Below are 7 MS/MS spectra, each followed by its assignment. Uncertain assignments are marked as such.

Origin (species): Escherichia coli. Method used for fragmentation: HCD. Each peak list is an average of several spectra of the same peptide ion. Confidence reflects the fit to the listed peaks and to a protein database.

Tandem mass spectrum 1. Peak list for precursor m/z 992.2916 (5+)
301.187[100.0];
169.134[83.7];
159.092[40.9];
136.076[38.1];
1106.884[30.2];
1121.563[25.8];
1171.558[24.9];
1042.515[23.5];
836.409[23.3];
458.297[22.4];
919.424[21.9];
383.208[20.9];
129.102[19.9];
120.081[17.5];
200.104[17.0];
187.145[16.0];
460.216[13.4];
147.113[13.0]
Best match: GHGQEVVETLAQYAGVPVWN[Deamidated]GLTNEFHPTQLLADLMTMQEHLPGK
Certainty: 50%
Alternative assignments: GHGQEVVETLAQYAGVPVWNGLTN[Deamidated]EFHPTQLLADLMTMQEHLPGK (prob. 10%)
Matched peaks (best match):
- 120.081: imm(F)
- 129.102: y1-H2O
- 136.076: imm(Y)
- 147.113: y1
- 159.092: imm(W)
- 200.104: internal AQ
- 301.187: y3
- 383.208: internal PVW
- 460.216: b9-H2O++
- 919.424: b9-H2O
- 1106.884: y29+++
- 1121.563: b11
- 1171.558: y10

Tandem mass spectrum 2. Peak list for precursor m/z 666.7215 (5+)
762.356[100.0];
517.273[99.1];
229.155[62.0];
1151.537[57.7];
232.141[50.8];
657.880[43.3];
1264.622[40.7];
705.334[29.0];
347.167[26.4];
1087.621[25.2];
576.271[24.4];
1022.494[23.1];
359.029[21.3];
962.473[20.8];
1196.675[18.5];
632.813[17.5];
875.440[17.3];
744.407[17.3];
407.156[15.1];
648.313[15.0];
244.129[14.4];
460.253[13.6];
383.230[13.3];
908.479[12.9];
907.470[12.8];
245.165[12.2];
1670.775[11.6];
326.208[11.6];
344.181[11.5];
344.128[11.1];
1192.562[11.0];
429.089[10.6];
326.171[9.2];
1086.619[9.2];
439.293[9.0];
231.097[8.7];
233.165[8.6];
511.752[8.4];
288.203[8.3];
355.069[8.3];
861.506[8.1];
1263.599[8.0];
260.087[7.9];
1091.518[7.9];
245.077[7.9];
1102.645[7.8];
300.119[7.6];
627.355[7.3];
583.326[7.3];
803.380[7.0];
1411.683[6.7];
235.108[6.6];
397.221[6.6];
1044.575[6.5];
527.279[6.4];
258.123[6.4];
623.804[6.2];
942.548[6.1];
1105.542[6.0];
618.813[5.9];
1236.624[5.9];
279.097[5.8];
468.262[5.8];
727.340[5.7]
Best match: FLRTPEYDELFSGDPIWATESIGGMGLDGR
Certainty: 99%
Calculated monoisotopic mass: 3328.5710 Da
Matched peaks:
- 231.097: internal TE
- 232.141: y2
- 233.165: a2
- 235.108: internal FS
- 245.077: internal DE
- 258.123: internal WA
- 260.087: internal SGD
- 279.097: internal YD
- 326.171: internal DPI
- 347.167: y3
- 397.221: internal PIW
- 407.156: internal FSGD
- 460.253: y4
- 468.262: internal PIWA
- 511.752: b8++
- 517.273: y5
- 576.271: b9++
- 623.804: b10-H2O++
- 632.813: b10++
- 648.313: y6
- 705.334: y7
- 744.407: b6
- 762.356: y8
- 875.440: y9
- 907.470: b7
- 908.479: b7 M+1
- 962.473: y10
- 1022.494: b8
- 1091.518: y11
- 1151.537: b9
- 1192.562: y12
- 1236.624: a10
- 1263.599: y13
- 1264.622: b10
- 1411.683: b11
- 1670.775: b14

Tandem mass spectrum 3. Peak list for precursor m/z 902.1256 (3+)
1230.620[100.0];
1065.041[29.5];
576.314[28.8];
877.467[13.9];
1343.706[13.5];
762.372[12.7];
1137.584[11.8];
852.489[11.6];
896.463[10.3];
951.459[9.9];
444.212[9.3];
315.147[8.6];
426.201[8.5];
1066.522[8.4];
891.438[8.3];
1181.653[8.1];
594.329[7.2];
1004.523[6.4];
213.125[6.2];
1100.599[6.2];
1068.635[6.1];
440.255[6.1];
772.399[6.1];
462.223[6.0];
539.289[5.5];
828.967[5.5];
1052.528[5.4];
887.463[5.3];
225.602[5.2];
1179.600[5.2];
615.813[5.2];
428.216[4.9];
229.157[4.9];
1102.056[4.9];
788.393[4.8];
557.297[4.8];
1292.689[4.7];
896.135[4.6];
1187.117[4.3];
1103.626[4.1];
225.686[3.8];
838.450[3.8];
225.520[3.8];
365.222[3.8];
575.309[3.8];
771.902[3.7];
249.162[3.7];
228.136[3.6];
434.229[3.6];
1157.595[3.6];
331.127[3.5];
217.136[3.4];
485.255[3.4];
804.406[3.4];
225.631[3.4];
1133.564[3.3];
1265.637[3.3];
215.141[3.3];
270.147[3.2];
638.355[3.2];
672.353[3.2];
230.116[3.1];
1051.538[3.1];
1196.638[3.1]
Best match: GAWVAVVNRVEGMLRDYPDTQATR
Certainty: 90%
Calculated monoisotopic mass: 2703.3551 Da
Matched peaks:
- 315.147: b3
- 485.255: b5
- 576.314: y5
- 762.372: y13++
- 788.393: y7
- 877.467: b16++
- 896.135: prec-H2O+++
- 896.463: prec-NH3+++
- 951.459: y8
- 1052.528: y18-NH3++
- 1065.041: b19++
- 1102.056: y19-NH3++
- 1137.584: y20-NH3++
- 1179.600: b21++
- 1181.653: b11
- 1187.117: y21-NH3++
- 1265.637: b23++

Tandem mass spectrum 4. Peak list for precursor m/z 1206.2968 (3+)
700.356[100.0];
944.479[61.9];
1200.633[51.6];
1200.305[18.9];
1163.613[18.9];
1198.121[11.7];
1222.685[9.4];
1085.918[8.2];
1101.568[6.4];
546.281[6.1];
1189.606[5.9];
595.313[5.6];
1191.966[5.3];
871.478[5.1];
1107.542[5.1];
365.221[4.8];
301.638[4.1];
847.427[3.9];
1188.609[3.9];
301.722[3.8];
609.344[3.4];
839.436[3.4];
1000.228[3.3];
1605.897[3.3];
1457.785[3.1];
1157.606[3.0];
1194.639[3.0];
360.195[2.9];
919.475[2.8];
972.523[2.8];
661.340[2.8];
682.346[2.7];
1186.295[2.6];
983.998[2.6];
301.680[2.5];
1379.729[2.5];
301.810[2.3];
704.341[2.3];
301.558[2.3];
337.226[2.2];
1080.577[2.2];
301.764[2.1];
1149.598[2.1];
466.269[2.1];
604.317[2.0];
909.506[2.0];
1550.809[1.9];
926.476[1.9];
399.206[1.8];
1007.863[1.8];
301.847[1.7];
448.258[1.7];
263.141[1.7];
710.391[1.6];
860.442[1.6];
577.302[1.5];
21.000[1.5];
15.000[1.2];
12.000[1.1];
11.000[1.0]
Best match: FVDRGERPFVLGPTHEEVITDLIRNELSSYK
Certainty: 60%
Matched peaks:
- 704.341: b6
- 860.442: b7
- 919.475: b16++
- 983.998: b17++
- 1085.918: y28+++
- 1189.606: b21-NH3++
- 1198.121: b21++
- 1200.305: prec-H2O+++
- 1200.633: prec-NH3+++
- 1222.685: y10

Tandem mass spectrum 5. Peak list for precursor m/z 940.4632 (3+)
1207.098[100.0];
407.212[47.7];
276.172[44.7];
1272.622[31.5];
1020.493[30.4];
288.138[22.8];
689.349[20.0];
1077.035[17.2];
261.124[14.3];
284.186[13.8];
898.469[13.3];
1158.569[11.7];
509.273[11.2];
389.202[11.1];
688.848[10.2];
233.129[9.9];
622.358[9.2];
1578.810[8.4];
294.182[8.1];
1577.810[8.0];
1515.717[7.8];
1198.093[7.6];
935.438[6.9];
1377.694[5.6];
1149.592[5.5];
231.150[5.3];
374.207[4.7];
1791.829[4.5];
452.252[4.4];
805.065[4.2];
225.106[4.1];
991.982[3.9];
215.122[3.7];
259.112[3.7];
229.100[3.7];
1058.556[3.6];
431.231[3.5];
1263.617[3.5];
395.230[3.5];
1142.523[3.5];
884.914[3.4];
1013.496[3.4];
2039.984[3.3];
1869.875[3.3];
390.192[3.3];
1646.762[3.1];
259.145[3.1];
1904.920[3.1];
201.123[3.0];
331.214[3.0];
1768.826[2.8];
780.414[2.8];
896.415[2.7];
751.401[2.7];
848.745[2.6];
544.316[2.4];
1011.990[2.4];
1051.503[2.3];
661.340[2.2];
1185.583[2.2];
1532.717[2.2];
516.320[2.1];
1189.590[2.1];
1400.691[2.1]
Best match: FKMPYIGLTGSYRYEDFELGGTFK
Certainty: 99%
Calculated monoisotopic mass: 2818.3676 Da
Matched peaks:
- 229.100: internal MP
- 233.129: internal PY-CO
- 259.145: b2-NH3
- 261.124: internal PY
- 276.172: b2
- 294.182: y2
- 374.207: internal PYI
- 389.202: b3-H2O
- 395.230: y3
- 407.212: b3
- 431.231: internal PYIG
- 452.252: y4
- 509.273: y5
- 544.316: internal PYIGL
- 622.358: y6
- 751.401: y7
- 780.414: b6
- 805.065: y21+++
- 848.745: y22+++
- 884.914: y15++
- 898.469: y8
- 935.438: y16++
- 991.982: y17++
- 1013.496: y9
- 1020.493: y18++
- 1077.035: y19++
- 1158.569: y20++
- 1198.093: y21-H2O++
- 1207.098: y21++
- 1263.617: b22++
- 1272.622: y22++
- 1768.826: y15
- 1869.875: y16
- 2039.984: y18

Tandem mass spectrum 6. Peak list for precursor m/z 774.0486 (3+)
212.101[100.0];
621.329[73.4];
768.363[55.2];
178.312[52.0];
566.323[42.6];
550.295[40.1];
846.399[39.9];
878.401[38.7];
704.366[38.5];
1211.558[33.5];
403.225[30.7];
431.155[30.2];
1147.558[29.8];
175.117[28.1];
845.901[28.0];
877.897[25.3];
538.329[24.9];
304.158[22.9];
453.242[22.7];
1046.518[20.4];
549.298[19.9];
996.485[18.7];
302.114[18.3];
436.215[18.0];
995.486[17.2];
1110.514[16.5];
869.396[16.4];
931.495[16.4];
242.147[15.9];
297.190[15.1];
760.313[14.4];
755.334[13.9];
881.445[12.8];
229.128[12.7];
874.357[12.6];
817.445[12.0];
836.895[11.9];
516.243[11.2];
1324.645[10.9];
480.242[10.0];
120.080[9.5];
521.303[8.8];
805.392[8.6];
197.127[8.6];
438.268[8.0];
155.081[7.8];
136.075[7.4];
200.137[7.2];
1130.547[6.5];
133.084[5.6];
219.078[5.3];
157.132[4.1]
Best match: GALPNIPGM[Oxidation]ELTDNLM[Oxidation]AFVER
Certainty: 99%
Calculated monoisotopic mass: 2319.1239 Da
Matched peaks:
- 120.080: imm(F)
- 155.081: internal PG
- 175.117: y1
- 212.101: internal PN
- 219.078: internal M[Oxidation]A
- 242.147: b3
- 302.114: internal PGM[Oxidation]
- 304.158: y2
- 403.225: y3
- 431.155: internal PGM[Oxidation]E
- 436.215: b5-NH3
- 438.268: internal LPNI
- 453.242: b5
- 538.329: a6
- 549.298: b6-NH3
- 550.295: y4
- 566.323: b6
- 621.329: y5
- 704.366: y6-CH4SO
- 768.363: y6
- 817.445: y7-CH4SO
- 845.901: y15-CH4SO++
- 846.399: y15-CH4SO++ M+1
- 877.897: y15++
- 878.401: y15++ M+1
- 881.445: y7
- 931.495: y8-CH4SO
- 995.486: y8
- 996.485: y8 M+1
- 1046.518: y9-CH4SO
- 1110.514: y9
- 1147.558: y10-CH4SO
- 1211.558: y10
- 1324.645: y11

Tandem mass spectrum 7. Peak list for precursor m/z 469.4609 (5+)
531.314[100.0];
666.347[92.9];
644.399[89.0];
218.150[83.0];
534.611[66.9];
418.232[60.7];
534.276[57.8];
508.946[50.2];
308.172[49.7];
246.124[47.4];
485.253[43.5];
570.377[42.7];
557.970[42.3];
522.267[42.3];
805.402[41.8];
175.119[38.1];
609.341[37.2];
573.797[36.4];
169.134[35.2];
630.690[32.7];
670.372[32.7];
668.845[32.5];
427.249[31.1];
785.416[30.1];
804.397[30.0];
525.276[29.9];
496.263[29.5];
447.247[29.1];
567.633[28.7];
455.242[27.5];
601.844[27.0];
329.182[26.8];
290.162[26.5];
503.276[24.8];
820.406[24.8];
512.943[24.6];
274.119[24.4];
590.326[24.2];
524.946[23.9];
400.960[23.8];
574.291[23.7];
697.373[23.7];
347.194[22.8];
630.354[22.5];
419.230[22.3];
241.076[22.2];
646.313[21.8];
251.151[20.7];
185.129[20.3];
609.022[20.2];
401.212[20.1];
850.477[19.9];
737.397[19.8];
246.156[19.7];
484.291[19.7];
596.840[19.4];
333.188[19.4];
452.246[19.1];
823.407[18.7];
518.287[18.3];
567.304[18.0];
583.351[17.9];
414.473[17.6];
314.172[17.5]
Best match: FGIHPVAGRLPGHM[Oxidation]NVLLAEAK
Certainty: 90%
Calculated monoisotopic mass: 2342.2681 Da
Matched peaks:
- 218.150: y2
- 308.172: internal GIH
- 314.172: internal LAE
- 329.182: y3-H2O
- 347.194: y3
- 418.232: y4
- 419.230: y4 M+1
- 427.249: a4
- 447.247: b13+++
- 455.242: b4
- 496.263: b14+++
- 531.314: y5
- 534.276: b15+++
- 534.611: b15+++ M+1
- 567.304: b16+++
- 567.633: b16+++ M+1
- 601.844: b12++
- 630.354: y18+++
- 630.690: y18+++ M+1
- 644.399: y6
- 670.372: b13++